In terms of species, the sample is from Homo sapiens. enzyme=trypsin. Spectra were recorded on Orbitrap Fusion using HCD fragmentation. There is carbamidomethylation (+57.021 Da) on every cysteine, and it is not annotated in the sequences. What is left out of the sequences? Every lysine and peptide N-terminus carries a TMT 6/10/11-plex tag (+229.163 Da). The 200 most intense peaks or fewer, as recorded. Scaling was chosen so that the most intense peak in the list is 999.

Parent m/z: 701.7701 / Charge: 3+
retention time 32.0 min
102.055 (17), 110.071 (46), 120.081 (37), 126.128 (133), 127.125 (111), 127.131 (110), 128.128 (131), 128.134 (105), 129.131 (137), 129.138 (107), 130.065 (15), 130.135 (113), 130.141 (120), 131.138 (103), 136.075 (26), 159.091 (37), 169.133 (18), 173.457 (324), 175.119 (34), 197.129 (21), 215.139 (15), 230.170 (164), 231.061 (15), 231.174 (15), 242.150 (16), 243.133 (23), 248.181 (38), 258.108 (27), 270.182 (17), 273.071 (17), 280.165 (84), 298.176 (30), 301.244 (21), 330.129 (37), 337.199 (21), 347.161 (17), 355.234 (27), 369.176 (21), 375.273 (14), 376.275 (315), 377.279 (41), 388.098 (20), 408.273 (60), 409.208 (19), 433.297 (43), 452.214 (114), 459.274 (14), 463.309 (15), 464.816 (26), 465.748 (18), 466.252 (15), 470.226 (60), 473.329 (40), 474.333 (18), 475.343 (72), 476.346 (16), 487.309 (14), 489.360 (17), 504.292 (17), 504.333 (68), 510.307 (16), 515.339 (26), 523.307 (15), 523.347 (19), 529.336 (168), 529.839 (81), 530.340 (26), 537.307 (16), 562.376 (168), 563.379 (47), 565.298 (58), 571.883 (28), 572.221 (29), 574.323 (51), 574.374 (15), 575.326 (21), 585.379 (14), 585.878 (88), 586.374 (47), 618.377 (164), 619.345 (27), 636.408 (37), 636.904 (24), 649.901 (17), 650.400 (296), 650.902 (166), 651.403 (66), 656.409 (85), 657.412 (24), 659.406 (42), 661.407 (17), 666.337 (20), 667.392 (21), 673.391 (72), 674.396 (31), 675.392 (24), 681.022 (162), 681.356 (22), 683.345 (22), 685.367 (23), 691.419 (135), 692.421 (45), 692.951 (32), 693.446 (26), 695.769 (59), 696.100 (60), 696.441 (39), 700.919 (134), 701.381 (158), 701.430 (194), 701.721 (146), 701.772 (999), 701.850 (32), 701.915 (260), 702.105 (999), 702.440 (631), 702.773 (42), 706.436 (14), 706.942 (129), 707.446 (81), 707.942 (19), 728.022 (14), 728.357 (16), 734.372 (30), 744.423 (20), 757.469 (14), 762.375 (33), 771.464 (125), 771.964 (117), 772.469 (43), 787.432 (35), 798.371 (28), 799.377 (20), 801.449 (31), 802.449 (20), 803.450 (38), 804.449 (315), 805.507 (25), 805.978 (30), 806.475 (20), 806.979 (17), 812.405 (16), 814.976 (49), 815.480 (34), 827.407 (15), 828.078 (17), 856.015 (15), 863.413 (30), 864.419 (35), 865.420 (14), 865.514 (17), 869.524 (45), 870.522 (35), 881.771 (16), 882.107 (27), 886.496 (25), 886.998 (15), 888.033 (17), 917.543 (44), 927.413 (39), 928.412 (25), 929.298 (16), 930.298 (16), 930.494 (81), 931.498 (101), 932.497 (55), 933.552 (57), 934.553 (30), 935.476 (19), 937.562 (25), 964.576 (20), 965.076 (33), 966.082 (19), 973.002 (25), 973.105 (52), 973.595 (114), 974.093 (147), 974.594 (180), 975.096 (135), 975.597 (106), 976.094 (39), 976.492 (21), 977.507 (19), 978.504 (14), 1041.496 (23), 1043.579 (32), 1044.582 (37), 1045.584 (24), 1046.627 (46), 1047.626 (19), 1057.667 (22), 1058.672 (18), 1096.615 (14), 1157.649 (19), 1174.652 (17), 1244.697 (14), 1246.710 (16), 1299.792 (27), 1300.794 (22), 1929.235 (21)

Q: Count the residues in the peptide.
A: Peptide length = 12 residues.

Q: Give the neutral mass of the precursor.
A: Applying (m/z − 1.00728) × 3 yields 2102.288 Da.

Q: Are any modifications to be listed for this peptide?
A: The answer is no.

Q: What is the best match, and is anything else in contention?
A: VKELELELESVK
Certainty: 99%

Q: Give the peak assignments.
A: [(102.055, "imm. E"), (126.128, "tag reporter"), (127.125, "tag reporter"), (127.131, "tag reporter"), (128.128, "tag reporter"), (128.134, "tag reporter"), (129.131, "tag reporter"), (129.138, "tag reporter"), (130.135, "tag reporter"), (130.141, "tag reporter"), (131.138, "tag reporter"), (230.170, "cleaved tag"), (231.174, "cleaved tag iso1"), (301.244, "a1"), (376.275, "y1"), (377.279, "y1 iso1"), (408.273, "b3++"), (464.816, "b4++"), (475.343, "y2"), (476.346, "y2 iso1"), (529.336, "b5++"), (529.839, "b5++ iso1"), (530.340, "b5++ iso2"), (562.376, "y3"), (563.379, "y3 iso1"), (585.878, "b6++"), (586.374, "b6++ iso1"), (650.400, "b7++"), (650.902, "b7++ iso1"), (651.403, "b7++ iso2"), (691.419, "y4"), (692.421, "y4 iso1"), (695.769, "prec-H2O+++"), (696.100, "prec-H2O+++ iso1"), (696.441, "prec-H2O+++ iso2"), (706.942, "b8++"), (707.446, "b8++ iso1"), (707.942, "b8++ iso2"), (771.464, "b9++"), (771.964, "b9++ iso1"), (772.469, "b9++ iso2"), (805.978, "b10-H2O++"), (806.475, "b10-H2O++ iso1"), (806.979, "b10-H2O++ iso2"), (814.976, "b10++"), (815.480, "b10++ iso1"), (888.033, "y11++"), (933.552, "y6"), (934.553, "y6 iso1"), (1046.627, "y7"), (1047.626, "y7 iso1"), (1057.667, "b5"), (1058.672, "b5 iso1"), (1299.792, "b7"), (1300.794, "b7 iso1")]

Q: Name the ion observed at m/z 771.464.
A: That peak, m/z 771.464, is b9++: the first 9 residues (VKELELELE), charge 2+.

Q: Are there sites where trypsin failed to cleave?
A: It contains 1, located after K2.

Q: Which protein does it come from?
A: Centriole and centriolar satellite protein OFD1 (OFD1, O75665), residues 403 to 414.